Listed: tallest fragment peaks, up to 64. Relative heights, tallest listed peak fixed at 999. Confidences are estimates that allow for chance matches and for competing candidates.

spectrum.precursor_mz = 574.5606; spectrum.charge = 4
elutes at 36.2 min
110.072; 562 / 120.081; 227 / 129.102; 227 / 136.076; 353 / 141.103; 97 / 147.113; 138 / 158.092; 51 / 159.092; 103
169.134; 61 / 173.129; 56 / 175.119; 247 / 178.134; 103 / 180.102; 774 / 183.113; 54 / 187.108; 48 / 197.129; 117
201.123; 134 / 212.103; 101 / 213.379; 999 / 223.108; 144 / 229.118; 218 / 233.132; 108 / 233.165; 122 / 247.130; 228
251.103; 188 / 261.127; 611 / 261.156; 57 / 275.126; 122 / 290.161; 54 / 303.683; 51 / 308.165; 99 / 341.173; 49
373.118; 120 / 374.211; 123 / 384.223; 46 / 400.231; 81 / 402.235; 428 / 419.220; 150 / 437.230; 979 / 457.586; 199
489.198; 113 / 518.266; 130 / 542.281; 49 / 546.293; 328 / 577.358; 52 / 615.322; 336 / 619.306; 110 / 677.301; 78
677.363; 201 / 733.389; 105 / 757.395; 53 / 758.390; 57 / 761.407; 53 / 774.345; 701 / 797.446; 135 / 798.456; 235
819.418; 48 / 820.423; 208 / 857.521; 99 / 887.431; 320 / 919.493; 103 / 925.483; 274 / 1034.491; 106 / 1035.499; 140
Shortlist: {"RARPIWYVGRDPAAAPATGNR": "90%"}
Modifications: none | Theoretical neutral mass: 2294.2145 Da | Error: -0.5 ppm | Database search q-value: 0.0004 | Source protein: 2-oxoglutarate dehydrogenase-like, mitochondrial (OGDHL, Q9ULD0) | Residues: 965-985 | Organism: Homo sapiens
Peak identities: 136.08 = imm Y, 615.32 = y6, 925.48 = y10, 175.12 = y1, 677.36 = b11-NH3^2, 457.59 = b11^3, 518.27 = y5, 159.09 = imm W, 308.17 = y6^2, 758.39 = y15^2, 757.40 = y8, 761.41 = b13-NH3^2, 577.36 = b5-NH3, 158.09 = y1-NH3

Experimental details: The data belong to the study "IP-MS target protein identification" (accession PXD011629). Proteins were cut into peptides with trypsin. Fragmentation by HCD.